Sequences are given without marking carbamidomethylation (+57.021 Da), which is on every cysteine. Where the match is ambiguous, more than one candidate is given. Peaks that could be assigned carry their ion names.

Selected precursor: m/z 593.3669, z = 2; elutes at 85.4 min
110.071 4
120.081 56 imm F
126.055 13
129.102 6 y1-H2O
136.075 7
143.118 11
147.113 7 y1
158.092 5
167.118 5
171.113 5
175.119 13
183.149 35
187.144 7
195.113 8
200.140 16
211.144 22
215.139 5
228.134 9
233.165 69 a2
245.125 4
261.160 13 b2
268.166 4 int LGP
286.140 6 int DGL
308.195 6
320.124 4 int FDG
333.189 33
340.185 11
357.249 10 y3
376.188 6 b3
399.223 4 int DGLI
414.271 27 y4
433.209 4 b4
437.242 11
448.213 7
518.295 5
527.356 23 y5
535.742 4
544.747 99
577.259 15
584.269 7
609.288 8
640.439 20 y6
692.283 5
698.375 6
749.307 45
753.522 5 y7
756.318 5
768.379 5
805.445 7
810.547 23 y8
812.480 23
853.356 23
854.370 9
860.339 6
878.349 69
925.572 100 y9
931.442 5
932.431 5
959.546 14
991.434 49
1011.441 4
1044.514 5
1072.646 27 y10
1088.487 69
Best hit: LFDGLILGPLK
Match probability: 0.99
Competing matches: nothing close
Molecular formula: C58H96N12O14 | Precursor error: +2.0 ppm | Explained intensity: 36% | Bond coverage: 9 of 10 | From protein: Interferon regulatory factor 3 (Irf3, P70671) | Protein's organism: Mus musculus | Precursor neutral mass: 1184.719 Da

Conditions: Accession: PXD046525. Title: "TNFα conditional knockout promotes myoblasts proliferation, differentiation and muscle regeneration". The sample analysed here came from Mus musculus. Conditions of this sample: material: primary myoblasts; genotype: floxed control (Tnf flox); time: 2 days differentiation; extract: cytoplasmic protein fraction. The digestion used trypsin. Which instrument and fragmentation? Orbitrap Exploris 480 and HCD.